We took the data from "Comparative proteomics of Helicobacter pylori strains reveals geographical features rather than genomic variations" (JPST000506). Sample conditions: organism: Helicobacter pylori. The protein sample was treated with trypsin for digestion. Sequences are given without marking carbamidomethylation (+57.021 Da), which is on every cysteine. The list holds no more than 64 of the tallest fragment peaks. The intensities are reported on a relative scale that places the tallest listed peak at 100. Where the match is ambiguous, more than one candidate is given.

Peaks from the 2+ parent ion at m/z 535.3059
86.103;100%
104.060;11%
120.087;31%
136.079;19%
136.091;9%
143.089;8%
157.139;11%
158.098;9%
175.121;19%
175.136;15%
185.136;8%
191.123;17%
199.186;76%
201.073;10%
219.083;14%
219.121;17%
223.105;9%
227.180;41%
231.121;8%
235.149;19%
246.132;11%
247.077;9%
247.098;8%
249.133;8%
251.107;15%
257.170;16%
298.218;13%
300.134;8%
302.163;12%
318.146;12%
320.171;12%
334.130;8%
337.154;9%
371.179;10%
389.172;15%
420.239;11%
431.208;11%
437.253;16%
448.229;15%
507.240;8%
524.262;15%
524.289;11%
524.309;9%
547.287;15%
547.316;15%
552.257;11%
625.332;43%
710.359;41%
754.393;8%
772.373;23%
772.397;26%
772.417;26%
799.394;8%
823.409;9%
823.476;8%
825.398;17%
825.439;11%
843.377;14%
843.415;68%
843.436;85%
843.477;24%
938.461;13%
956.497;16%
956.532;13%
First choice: ILAFTSYVR
Certainty: high
Competing matches: n/a
Calculated monoisotopic mass: 1068.5968 Da | Precursor mass error: +0.4 ppm | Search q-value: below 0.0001 | Observed mass: 1068.597 Da | Stretches of unproven order: Y7-V8
Peak labels: y1+ 175.121 | y3+ 437.253 | y4+ 524.289 | y5+ 625.332 | y6+ 772.397 | y7+ 843.436 | y8+ 956.532 | b2+ 227.180 | b3+ 298.218 | y1-NH3+ 158.098 | y2-NH3+ 257.170 | y3-NH3+ 420.239 | y4-NH3+ 507.240 | y6-H2O+ 754.393 | y7-H2O+ 825.439 | a2+ 199.186 | Y immonium 136.079